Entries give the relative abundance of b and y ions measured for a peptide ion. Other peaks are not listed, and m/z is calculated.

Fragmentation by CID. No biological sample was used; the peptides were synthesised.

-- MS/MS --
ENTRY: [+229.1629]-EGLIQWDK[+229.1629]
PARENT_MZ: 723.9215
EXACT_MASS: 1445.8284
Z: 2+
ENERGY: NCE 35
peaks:
    (359.2128, 220) = b1
    (376.2757, 999) = y1
    (416.2343, 130) = b2
    (491.3027, 170) = y2
    (529.3184, 430) = b3
    (642.4024, 450) = b4
    (677.3820, 320) = y3
    (770.4610, 320) = b5
    (805.4406, 370) = y4
    (918.5247, 240) = y5
    (956.5403, 100) = b6
    (1031.6086, 60) = y6
    (1071.5673, 899) = b7
    (1088.6301, 260) = y7

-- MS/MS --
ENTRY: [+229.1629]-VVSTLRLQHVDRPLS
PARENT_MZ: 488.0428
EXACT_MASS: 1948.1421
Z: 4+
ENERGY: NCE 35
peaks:
    (316.1867, 10) = y3
    (329.2386, 40) = b1
    (343.6952, 40) = y6(2+)
    (355.5331, 10) = y9(3+)
    (407.5668, 80) = y10(3+)
    (412.2247, 70) = y7(2+)
    (421.9294, 310) = b9(3+)
    (428.3070, 40) = b2
    (443.2896, 80) = b6(2+)
    (454.9521, 300) = b10(3+)
    (472.2878, 130) = y4
    (476.2540, 50) = y8(2+)
    (478.9440, 210) = y12(3+)
    (493.2945, 20) = b11(3+)
    (499.8316, 20) = b7(2+)
    (507.9547, 40) = y13(3+)
    (515.3391, 20) = b3
    (532.7960, 20) = y9(2+)
    (545.3282, 20) = b12(3+)
    (563.8609, 999) = b8(2+)
    (587.3148, 529) = y5
    (610.8466, 50) = y10(2+)
    (615.3738, 170) = b14(3+)
    (616.3867, 80) = b4
    (632.3904, 460) = b9(2+)
    (667.3886, 40) = y11(2+)
    (686.3832, 260) = y6
    (717.9124, 40) = y12(2+)
    (739.4380, 20) = b11(2+)
    (761.4285, 40) = y13(2+)
    (810.9626, 20) = y14(2+)
    (823.4421, 10) = y7

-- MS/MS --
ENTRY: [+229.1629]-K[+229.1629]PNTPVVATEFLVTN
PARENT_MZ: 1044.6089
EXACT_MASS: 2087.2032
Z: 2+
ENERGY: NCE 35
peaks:
    (587.4281, 80) = b1
    (597.8842, 90) = b7(2+)
    (633.4027, 100) = b8(2+)
    (683.9266, 70) = b9(2+)
    (684.4809, 20) = b2
    (748.4479, 290) = b10(2+)
    (798.5238, 10) = b3
    (821.9821, 549) = b11(2+)
    (878.5241, 999) = b12(2+)
    (899.5715, 40) = b4
    (928.0583, 699) = b13(2+)
    (978.5822, 220) = b14(2+)
    (1095.6926, 40) = b6
    (1194.7611, 70) = b7
    (1265.7982, 40) = b8
    (1366.8458, 20) = b9
    (1495.8884, 30) = b10
    (1501.7897, 20) = y14
    (1642.9569, 20) = b11

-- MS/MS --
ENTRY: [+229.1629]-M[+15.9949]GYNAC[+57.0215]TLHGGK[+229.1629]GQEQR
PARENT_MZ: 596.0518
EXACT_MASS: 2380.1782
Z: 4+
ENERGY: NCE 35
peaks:
    (303.1775, 263) = y2
    (409.2248, 368) = y9(3+)
    (446.9195, 53) = y10(3+)
    (480.6021, 53) = y11(3+)
    (516.2934, 105) = y7(2+)
    (533.9456, 105) = y12(3+)
    (544.8041, 579) = y8(2+)
    (557.6246, 158) = y13(3+)
    (613.3336, 999) = y9(2+)
    (647.2995, 158) = b9(2+)
    (669.8756, 315) = y10(2+)
    (693.6766, 579) = b15(3+)
    (711.3333, 158) = b4
    (720.3995, 526) = y11(2+)
    (736.3628, 105) = b16(3+)
    (782.3704, 158) = b5
    (800.4148, 210) = y12(2+)
    (835.9333, 53) = y13(2+)
    (1156.5328, 53) = b8

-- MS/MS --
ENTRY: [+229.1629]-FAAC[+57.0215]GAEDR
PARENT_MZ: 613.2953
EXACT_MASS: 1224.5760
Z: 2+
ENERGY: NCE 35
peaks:
    (175.1190, 120) = y1
    (245.6164, 10) = y4(2+)
    (290.1459, 500) = y2
    (354.1425, 10) = y6(2+)
    (377.2386, 300) = b1
    (419.1885, 30) = y3
    (425.1796, 20) = y8(2+)
    (448.2757, 250) = b2
    (490.2256, 50) = y4
    (519.3129, 280) = b3
    (547.2471, 140) = y5
    (679.3435, 190) = b4
    (707.2777, 150) = y6
    (736.3650, 200) = b5
    (778.3148, 300) = y7
    (807.4021, 340) = b6
    (849.3519, 470) = y8
    (936.4446, 999) = b7
    (1051.4716, 939) = b8

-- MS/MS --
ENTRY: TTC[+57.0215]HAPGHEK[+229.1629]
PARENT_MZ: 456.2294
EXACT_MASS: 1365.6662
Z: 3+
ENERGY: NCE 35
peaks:
    (203.1026, 100) = b2
    (253.1628, 10) = y2(2+)
    (321.6923, 150) = y3(2+)
    (350.2030, 70) = y4(2+)
    (363.1333, 30) = b3
    (376.2757, 260) = y1
    (398.7294, 609) = y5(2+)
    (431.6849, 500) = b8(2+)
    (434.2479, 509) = y6(2+)
    (496.2061, 250) = b9(2+)
    (500.1922, 80) = b4
    (502.7774, 539) = y7(2+)
    (505.3183, 440) = y2
    (571.2293, 160) = b5
    (582.7927, 999) = y8(2+)
    (633.3165, 80) = y9(2+)
    (642.3773, 20) = y3
    (699.3987, 10) = y4
    (725.3035, 30) = b7
    (796.4515, 90) = y5

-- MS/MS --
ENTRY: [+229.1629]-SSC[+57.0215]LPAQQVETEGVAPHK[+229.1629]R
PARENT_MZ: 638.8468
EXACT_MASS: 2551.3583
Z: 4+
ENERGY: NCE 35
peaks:
    (383.7479, 100) = y4(2+)
    (408.5735, 20) = y9(3+)
    (419.2664, 80) = y5(2+)
    (468.8007, 30) = y6(2+)
    (564.2649, 150) = b3
    (593.6619, 10) = y14(3+)
    (612.3565, 120) = y9(2+)
    (669.4357, 10) = y3
    (677.3490, 999) = b4
    (717.0510, 20) = y17(3+)
    (726.4120, 340) = y11(2+)
    (790.4413, 210) = y12(2+)
    (793.4228, 10) = b18(3+)
    (837.5256, 10) = y5
    (845.4388, 90) = b6
    (854.4706, 80) = y13(2+)
    (889.9892, 30) = y14(2+)
    (938.5156, 90) = y15(2+)
    (973.4974, 40) = b7
    (1101.5560, 10) = b8

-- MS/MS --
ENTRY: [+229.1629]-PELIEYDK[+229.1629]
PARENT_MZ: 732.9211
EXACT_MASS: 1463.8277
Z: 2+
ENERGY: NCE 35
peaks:
    (376.2757, 989) = y1
    (456.2656, 480) = b2
    (491.3027, 150) = y2
    (505.2920, 10) = y6(2+)
    (569.3496, 410) = b3
    (654.3660, 539) = y3
    (682.4337, 370) = b4
    (783.4086, 430) = y4
    (811.4763, 440) = b5
    (896.4927, 330) = y5
    (974.5396, 120) = b6
    (1009.5767, 290) = y6
    (1089.5665, 999) = b7
    (1138.6193, 50) = y7

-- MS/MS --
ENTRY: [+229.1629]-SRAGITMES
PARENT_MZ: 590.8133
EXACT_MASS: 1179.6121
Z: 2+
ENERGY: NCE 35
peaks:
    (235.0925, 10) = y2
    (301.1846, 20) = b4(2+)
    (357.7266, 10) = b5(2+)
    (408.2505, 60) = b6(2+)
    (473.3033, 150) = b2
    (538.2920, 999) = b8(2+)
    (544.3405, 10) = b3
    (714.4460, 30) = b5
    (815.4937, 30) = b6
    (864.4244, 10) = y8
    (946.5342, 40) = b7

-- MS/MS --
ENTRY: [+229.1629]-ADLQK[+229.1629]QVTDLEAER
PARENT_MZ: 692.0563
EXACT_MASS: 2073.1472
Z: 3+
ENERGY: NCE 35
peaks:
    (301.2073, 30) = b1
    (375.1987, 110) = y3
    (416.2343, 240) = b2
    (417.2036, 40) = y7(2+)
    (504.2412, 20) = y4
    (507.8210, 110) = b5(2+)
    (529.3184, 50) = b3
    (530.7671, 20) = y9(2+)
    (571.8503, 250) = b6(2+)
    (617.3253, 460) = y5
    (621.3845, 190) = b7(2+)
    (657.3769, 60) = b4
    (671.9084, 150) = b8(2+)
    (709.3961, 50) = y10(2+)
    (729.4219, 999) = b9(2+)
    (732.3522, 40) = y6
    (773.4254, 50) = y11(2+)
    (785.9639, 140) = b10(2+)
    (829.9673, 440) = y12(2+)
    (833.4000, 90) = y7
    (850.4852, 430) = b11(2+)
    (886.0037, 160) = b12(2+)
    (887.4808, 90) = y13(2+)
    (932.4683, 50) = y8
    (950.5250, 220) = b13(2+)
    (1060.5270, 30) = y9

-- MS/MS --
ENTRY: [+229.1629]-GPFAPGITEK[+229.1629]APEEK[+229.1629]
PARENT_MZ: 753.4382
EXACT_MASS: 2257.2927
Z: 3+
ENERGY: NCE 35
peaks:
    (287.1917, 70) = b1
    (376.2757, 190) = y1
    (384.2444, 10) = b2
    (401.7290, 10) = y5(2+)
    (505.3183, 170) = y2
    (531.3129, 200) = b3
    (580.3580, 390) = y6(2+)
    (602.3500, 480) = b4
    (634.3609, 40) = y3
    (644.8793, 130) = y7(2+)
    (695.4031, 240) = y8(2+)
    (699.4027, 20) = b5
    (728.9318, 430) = b10(2+)
    (731.4137, 829) = y4
    (756.4242, 20) = b6
    (764.4504, 410) = b11(2+)
    (780.4559, 60) = y10(2+)
    (802.4508, 270) = y5
    (812.9768, 30) = b12(2+)
    (828.9822, 999) = y11(2+)
    (864.5009, 170) = y12(2+)
    (869.5082, 120) = b7
    (877.4981, 240) = b13(2+)
    (938.0350, 20) = y13(2+)
    (942.0194, 330) = b14(2+)
    (970.5559, 50) = b8
    (986.5614, 360) = y14(2+)
    (1099.5985, 150) = b9
    (1159.7087, 60) = y6
    (1288.7513, 20) = y7
    (1389.7990, 30) = y8
    (1502.8831, 30) = y9
    (1527.8936, 30) = b11
    (1656.9573, 20) = y11
    (1727.9944, 10) = y12

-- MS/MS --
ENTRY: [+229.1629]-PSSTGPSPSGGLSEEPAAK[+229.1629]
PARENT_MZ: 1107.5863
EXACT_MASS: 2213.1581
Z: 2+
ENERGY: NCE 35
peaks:
    (376.2757, 240) = y1
    (414.2550, 100) = b2
    (447.3128, 190) = y2
    (501.2870, 120) = b3
    (518.3500, 40) = y3
    (602.3347, 210) = b4
    (615.4027, 999) = y4
    (659.3562, 240) = b5
    (686.3695, 40) = y12(2+)
    (729.8855, 20) = y13(2+)
    (744.4453, 230) = y5
    (756.4089, 40) = b6
    (778.4119, 30) = y14(2+)
    (806.9226, 20) = y15(2+)
    (843.4410, 360) = b7
    (857.4465, 20) = y16(2+)
    (873.4879, 100) = y6
    (900.9625, 40) = y17(2+)
    (940.4937, 40) = b8
    (944.4785, 10) = y18(2+)
    (960.5200, 280) = y7
    (1027.5258, 160) = b9
    (1073.6040, 60) = y8
    (1084.5472, 130) = b10
    (1130.6255, 80) = y9
    (1141.5687, 80) = b11
    (1187.6470, 140) = y10
    (1254.6527, 220) = b12
    (1274.6790, 40) = y11
    (1341.6848, 100) = b13
    (1371.7317, 380) = y12
    (1458.7638, 50) = y13
    (1470.7274, 270) = b14
    (1555.8165, 200) = y14
    (1599.7700, 639) = b15
    (1612.8380, 240) = y15
    (1696.8228, 20) = b16
    (1713.8856, 80) = y16
    (1767.8599, 70) = b17
    (1800.9177, 50) = y17
    (1838.8970, 160) = b18
    (1887.9497, 10) = y18

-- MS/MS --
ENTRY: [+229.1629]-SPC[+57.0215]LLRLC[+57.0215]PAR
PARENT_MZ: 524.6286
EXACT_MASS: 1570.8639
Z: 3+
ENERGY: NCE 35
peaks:
    (175.1190, 180) = y1
    (308.6654, 10) = y5(2+)
    (317.2022, 120) = b1
    (343.2088, 130) = y3
    (386.7160, 20) = y6(2+)
    (414.2550, 10) = b2
    (443.2580, 40) = y7(2+)
    (478.7811, 200) = b6(2+)
    (499.8000, 50) = y8(2+)
    (503.2395, 290) = y4
    (535.3231, 90) = b7(2+)
    (574.2856, 210) = b3
    (579.8154, 20) = y9(2+)
    (615.3384, 579) = b8(2+)
    (616.3235, 440) = y5
    (628.3417, 360) = y10(2+)
    (663.8648, 120) = b9(2+)
    (687.3697, 270) = b4
    (699.3834, 999) = b10(2+)
    (800.4538, 60) = b5